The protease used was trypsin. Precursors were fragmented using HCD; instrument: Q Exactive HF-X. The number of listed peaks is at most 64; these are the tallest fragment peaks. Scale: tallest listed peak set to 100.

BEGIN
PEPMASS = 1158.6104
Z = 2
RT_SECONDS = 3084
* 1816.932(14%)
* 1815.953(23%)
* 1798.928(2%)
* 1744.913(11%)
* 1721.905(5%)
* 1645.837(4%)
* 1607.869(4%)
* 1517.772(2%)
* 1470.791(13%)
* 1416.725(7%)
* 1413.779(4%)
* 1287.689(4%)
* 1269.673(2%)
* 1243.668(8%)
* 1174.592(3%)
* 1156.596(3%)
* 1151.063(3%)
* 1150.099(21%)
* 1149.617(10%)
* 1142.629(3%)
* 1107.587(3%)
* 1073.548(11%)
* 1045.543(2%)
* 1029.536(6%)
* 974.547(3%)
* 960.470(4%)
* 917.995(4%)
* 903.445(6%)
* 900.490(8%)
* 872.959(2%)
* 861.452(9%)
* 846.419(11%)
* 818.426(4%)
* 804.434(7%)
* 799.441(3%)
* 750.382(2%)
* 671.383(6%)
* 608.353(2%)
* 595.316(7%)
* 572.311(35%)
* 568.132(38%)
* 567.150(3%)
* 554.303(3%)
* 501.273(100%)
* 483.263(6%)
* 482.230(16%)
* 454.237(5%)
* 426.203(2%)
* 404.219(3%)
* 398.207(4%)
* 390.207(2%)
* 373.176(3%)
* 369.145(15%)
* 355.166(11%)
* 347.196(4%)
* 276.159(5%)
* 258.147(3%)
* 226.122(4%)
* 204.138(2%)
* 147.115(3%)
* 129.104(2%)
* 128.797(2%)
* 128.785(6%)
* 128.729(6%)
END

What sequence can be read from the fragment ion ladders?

Precursor m/z = 1158.6104, charge = 2+, neutral mass = 2315.206 Da.

y ladder, starting at 19.018 for water plus a proton, read from the C-terminus:
y1 147.115: +128.097 = K
y2 276.159: +129.044 = E
y3 347.196: +71.037 = A
y4 404.219: +57.023 = G
y5 501.273: +97.054 = P
y6 572.311: +71.038 = A
y7 671.383: +99.072 = V
y8 799.441: +128.058 = Q
y9 900.490: +101.049 = T
y10 1029.536: +129.046 = E
y11 1142.629: +113.093 = L/I
y12 1243.668: +101.039 = T
y14 1413.779: +170.111 = perhaps A + V, or G + L/I (order unknown)
y15 1470.791: +57.012 = G
y16 1607.869: +137.078 = H
y17 1721.905: +114.036 = N
MH+ - last y ion: 594.31 = a stretch of undetermined residues

Take a proton (1.007) as the start and read the b series from the N-terminus:
b 369.145: +368.138 = a stretch of undetermined residues
b 482.230: +113.085 = L/I
b 595.316: +113.086 = L/I
b 846.419: +251.103 = perhaps H + N (order unknown)
b 903.445: +57.026 = G
b 960.470: +57.025 = G
b 1073.548: +113.078 = L/I
b 1174.592: +101.044 = T
b 1287.689: +113.097 = L/I
b 1416.725: +129.036 = E
b 1517.772: +101.047 = T
b 1645.837: +128.065 = Q
b 1744.913: +99.076 = V
b 1815.953: +71.040 = A

These steps get as far as [gap 368.138]LLNHGGLTLETQVAPGAEK, leaving the gaps open. L = Leu or Ile.

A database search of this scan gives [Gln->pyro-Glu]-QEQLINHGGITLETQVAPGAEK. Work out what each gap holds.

- [Gln->pyro-Glu]-QEQ: calculated 368.133, observed 368.138
Calculated mass 2315.176 Da; observed 2315.206 Da.

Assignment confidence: 99%
Ion assignments:
y1: 147.115
y2: 276.159
y3: 347.196
y4: 404.219
y5: 501.273
y6: 572.311
y7: 671.383
y8: 799.441
y9: 900.490
y10: 1029.536
y11: 1142.629
y12: 1243.668
y14: 1413.779
y15: 1470.791
y16: 1607.869
y16 2+: 804.434
y17: 1721.905
y17 2+: 861.452
y18 2+: 917.995
y19 2+: 974.547
b3: 369.145
b4: 482.230
b5: 595.316
b7: 846.419
b8: 903.445
b9: 960.470
b10: 1073.548
b11: 1174.592
b12: 1287.689
b13: 1416.725
b14: 1517.772
b15: 1645.837
b16: 1744.913
b16 2+: 872.959
b17: 1815.953
y1-H2O: 129.104
y2-H2O: 258.147
y5-H2O: 483.263
y6-H2O: 554.303
b11-H2O: 1156.596
b12-H2O: 1269.673
b14-H2O 2+: 750.382
b17-NH3: 1798.928
a4: 454.237
a7: 818.426
prec-H2O 2+: 1149.617
prec-NH3 2+: 1150.099
internal APG: 226.122
internal PGAE: 355.166